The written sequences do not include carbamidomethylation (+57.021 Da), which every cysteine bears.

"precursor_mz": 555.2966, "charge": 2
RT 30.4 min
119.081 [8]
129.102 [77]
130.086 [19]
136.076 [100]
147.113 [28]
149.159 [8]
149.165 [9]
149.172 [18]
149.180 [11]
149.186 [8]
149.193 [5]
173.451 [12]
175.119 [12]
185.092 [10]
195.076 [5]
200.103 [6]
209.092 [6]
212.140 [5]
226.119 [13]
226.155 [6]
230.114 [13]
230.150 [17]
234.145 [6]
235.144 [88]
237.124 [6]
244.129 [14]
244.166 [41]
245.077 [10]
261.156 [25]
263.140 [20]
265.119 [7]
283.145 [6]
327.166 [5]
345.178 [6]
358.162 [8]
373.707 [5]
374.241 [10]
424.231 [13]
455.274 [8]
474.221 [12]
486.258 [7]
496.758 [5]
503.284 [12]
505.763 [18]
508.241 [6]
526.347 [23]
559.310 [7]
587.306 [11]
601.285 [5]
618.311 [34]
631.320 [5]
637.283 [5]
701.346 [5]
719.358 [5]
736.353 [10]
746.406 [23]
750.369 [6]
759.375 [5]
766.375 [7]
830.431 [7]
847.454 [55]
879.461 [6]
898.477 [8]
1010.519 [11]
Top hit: VYTKDEINK (99%)
Explained intensity: 69%; Bond coverage: 8 of 8; Precursor neutral mass: 1108.579 Da
Annotated peaks: 129.102 -> y1-H2O; 130.086 -> y1-NH3; 136.076 -> immonium Y; 147.113 -> y1; 212.140 -> int TK-H2O; 230.150 -> int TK; 235.144 -> a2; 237.124 -> int YT-CO; 244.129 -> y2-NH3; 245.077 -> int DE; 261.156 -> y2; 263.140 -> b2; 265.119 -> int YT; 327.166 -> int TKD-H2O; 345.178 -> int TKD; 358.162 -> int DEI; 373.707 -> y6^2+; 374.241 -> y3; 424.231 -> y7^2+; 474.221 -> int TKDE; 486.258 -> y4-NH3; 496.758 -> y8-H2O^2+; 503.284 -> y4; 505.763 -> y8^2+; 508.241 -> int YTKD; 601.285 -> y5-NH3; 618.311 -> y5; 736.353 -> b6; 746.406 -> y6; 830.431 -> y7-NH3; 847.454 -> y7; 1010.519 -> y8

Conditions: Species sampled: Fusobacterium nucleatum subsp. nucleatum ATCC 23726. The study maps transcript 5' and 3' ends in Fusobacterium nucleatum and characterises FoxJ, a sigma E-dependent small RNA. Proteomics compared cells overexpressing FoxJ from a plasmid with empty-plasmid controls, by analysis of an excised SDS gel band and by label-free total proteome analysis. Sample conditions: strain: ATCC 23726; material: cells; genome: NZ_CP028109.1. Digestion protease: trypsin. Peptides were fragmented with HCD and the spectra were recorded on Orbitrap Fusion.